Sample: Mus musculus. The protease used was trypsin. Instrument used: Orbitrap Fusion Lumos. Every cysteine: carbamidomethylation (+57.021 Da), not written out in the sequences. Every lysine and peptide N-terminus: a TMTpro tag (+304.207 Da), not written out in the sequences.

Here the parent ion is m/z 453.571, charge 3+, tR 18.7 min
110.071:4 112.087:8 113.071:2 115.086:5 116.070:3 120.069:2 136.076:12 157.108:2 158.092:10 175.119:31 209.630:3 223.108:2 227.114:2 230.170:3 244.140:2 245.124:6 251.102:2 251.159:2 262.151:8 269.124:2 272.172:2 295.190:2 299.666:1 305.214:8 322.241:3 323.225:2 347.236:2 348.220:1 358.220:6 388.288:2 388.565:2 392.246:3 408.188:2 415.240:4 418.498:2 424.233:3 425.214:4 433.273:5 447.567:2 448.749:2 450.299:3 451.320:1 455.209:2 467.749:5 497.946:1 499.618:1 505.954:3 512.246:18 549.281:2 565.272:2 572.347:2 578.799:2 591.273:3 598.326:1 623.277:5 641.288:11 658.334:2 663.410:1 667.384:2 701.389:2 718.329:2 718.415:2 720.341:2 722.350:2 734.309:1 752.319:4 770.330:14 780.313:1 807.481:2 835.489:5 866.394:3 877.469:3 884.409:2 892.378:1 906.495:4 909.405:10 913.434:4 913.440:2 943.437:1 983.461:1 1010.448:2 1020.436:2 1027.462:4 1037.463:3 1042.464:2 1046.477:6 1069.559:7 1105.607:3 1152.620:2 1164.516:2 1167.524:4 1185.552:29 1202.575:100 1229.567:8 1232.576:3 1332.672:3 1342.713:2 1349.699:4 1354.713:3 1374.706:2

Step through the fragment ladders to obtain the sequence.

The neutral mass is 1357.691 Da for the 3+ precursor at m/z 453.571.

y series read C-terminus first; origin at water plus a proton (19.018):
y1 175.119: +156.101 = R
y2 262.151: +87.032 = S
y3 425.214: +163.063 = Y
y4 512.246: +87.032 = S
y5 641.288: +129.042 = E
y6 770.330: +129.042 = E
Spacing between the final y ion and MH+: 588.37 = possibly Q + R, after taking off the terminal +304.21

b ions: N-terminus first, starting mass one proton (1.007):
b1 433.273: +432.266 = Q with the terminal +304.21
b3 718.415: +285.142 = possibly E + R, or V + W

Joining the ladders at b 433.273 and y 770.330: 156.10 = R

Record: peptide QREESYSR, matched; mass 1357.691 Da, calculated.

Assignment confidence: near certain, 99%
Ions assigned: 175.12 = y_1, 262.15 = y_2, 425.21 = y_3, 512.25 = y_4, 641.29 = y_5, 770.33 = y_6, 433.27 = b_1, 295.19 = b_2(2+), 718.42 = b_3, 424.23 = b_4(2+), 467.75 = b_5(2+), 549.28 = b_6(2+), 157.11 = y_1-H2O, 158.09 = y_1-NH3, 244.14 = y_2-H2O, 245.12 = y_2-NH3, 408.19 = y_3-NH3, 623.28 = y_5-H2O, 752.32 = y_6-H2O, 909.41 = y_7-NH3, 455.21 = y_7-NH3(2+), 572.35 = b_2-NH3, 701.39 = b_3-NH3, 447.57 = prec-H2O(3+), 112.09 = R-NH3 immonium, 136.08 = Y immonium, 305.21 = whole tag